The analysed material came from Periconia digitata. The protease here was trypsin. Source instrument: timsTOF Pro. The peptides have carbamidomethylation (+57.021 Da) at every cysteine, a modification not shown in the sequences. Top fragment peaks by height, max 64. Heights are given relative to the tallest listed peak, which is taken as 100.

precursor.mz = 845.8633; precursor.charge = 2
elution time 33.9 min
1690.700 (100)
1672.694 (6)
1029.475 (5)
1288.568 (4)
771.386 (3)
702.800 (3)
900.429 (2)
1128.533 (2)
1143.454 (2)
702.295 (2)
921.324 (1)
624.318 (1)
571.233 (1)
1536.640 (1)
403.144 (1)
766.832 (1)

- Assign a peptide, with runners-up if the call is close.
  ASEDCVEEFFHLAH, very high

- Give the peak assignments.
  403.144 -> b4 | 624.318 -> y5 | 702.295 -> y11++ | 702.800 -> y11++ iso1 | 766.832 -> y12++ | 771.386 -> y6 | 900.429 -> y7 | 1029.475 -> y8 | 1128.533 -> y9 | 1288.568 -> y10 | 1690.700 -> precursor

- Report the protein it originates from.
  Cytochrome b-c1 complex subunit 6, mitochondrial (PDIGIT_LOCUS3553, A0A9W4U6W7), residues 124 to 137.